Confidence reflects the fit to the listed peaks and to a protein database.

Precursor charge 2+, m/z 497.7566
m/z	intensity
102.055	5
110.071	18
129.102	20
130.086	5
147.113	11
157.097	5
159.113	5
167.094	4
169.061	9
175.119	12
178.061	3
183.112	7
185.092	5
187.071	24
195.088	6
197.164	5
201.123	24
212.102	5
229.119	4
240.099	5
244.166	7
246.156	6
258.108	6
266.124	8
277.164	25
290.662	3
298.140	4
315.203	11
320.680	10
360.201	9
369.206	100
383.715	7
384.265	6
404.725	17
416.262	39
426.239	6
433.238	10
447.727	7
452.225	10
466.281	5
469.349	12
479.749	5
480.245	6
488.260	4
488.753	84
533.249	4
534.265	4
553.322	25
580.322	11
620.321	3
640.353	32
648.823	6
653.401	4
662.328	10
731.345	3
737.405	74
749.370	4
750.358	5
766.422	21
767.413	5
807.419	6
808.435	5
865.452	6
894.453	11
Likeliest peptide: EGAPSHGIAR, high
Molecular formula: C41H67N15O14
Error: -0.5 ppm
Explained intensity: 65%
Bonds covered: 8 of 9
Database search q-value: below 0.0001
Precursor neutral mass: 993.499 Da
Stretches of unproven order: G7-I8
Ions assigned:
102.055	5	a(1)+
110.071	18	immonium H
129.102	20	n/a
130.086	5	n/a
147.113	11	n/a
157.097	5	internal-PS-CO
159.113	5	n/a
167.094	4	internal-HG-CO
169.061	9	b(2)-H2O+
175.119	12	y(1)+
178.061	3	n/a
183.112	7	n/a
185.092	5	internal-PS
187.071	24	b(2)+
195.088	6	internal-HG
197.164	5	n/a
201.123	24	n/a
212.102	5	n/a
229.119	4	n/a
240.099	5	b(3)-H2O+
244.166	7	n/a
246.156	6	y(2)+
258.108	6	b(3)+
266.124	8	n/a
277.164	25	y(5)++
290.662	3	n/a
298.140	4	n/a
315.203	11	n/a
320.680	10	y(6)++
360.201	9	y(7)-H2O++
369.206	100	y(7)++
383.715	7	n/a
384.265	6	n/a
404.725	17	y(8)++
416.262	39	y(4)+
426.239	6	n/a
433.238	10	y(9)++
447.727	7	n/a
452.225	10	n/a
466.281	5	n/a
469.349	12	n/a
479.749	5	n/a
480.245	6	n/a
488.260	4	n/a
488.753	84	precursor-H2O++
533.249	4	n/a
534.265	4	n/a
553.322	25	y(5)+
580.322	11	n/a
620.321	3	n/a
640.353	32	y(6)+
648.823	6	n/a
653.401	4	n/a
662.328	10	n/a
731.345	3	b(8)-H2O+
737.405	74	y(7)+
749.370	4	n/a
750.358	5	n/a
766.422	21	n/a
767.413	5	n/a
807.419	6	n/a
808.435	5	y(8)+
865.452	6	n/a
894.453	11	n/a

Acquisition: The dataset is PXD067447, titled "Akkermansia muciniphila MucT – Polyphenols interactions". The sample originates from Akkermansia muciniphila ATCC BAA-835. Experimental condition: strain: MucT (ATCC BAA-835); material: cells; medium: basal medium; treatment: vehicle control; time: 12 h. Protein digestion was performed with trypsin. Acquisition details: instrument Orbitrap Exploris 480, fragmentation HCD.